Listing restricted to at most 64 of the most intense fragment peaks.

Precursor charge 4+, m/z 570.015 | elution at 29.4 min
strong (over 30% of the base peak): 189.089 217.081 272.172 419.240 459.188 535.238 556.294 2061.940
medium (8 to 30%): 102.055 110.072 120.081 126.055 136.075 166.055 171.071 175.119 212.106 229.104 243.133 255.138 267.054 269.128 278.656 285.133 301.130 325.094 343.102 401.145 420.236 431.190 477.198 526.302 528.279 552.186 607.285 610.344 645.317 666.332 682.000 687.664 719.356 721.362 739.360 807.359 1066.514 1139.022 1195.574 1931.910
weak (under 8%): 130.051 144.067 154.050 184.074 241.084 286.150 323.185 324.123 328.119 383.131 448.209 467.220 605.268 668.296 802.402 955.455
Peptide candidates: {"SEELERPNLGGNDM(ox)YHFPR": "99%"}
Mods: oxidation on M14
Backbone bonds with an ion: 9 of 18
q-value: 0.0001
Assignments:
- y1+, 175.119
- y2+, 272.172
- y3+, 419.240
- y4+, 556.294
- y4++, 278.656
- y5+, 719.356
- y10++, 605.268
- y16+, 1931.910
- y17+++, 687.664
- b2+, 217.081
- b8+, 955.455
- y6-CH4SO+, 802.402
- b3-H2O+, 328.119
- a2+, 189.089
- precursor++, 1139.022
- int. ELER, 528.279
- immonium E, 102.055
- immonium H, 110.072
- immonium F, 120.081
- immonium Y, 136.075

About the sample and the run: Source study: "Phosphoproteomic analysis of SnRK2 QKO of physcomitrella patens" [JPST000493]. The digest was prepared with trypsin. The instrument used was TripleTOF 5600.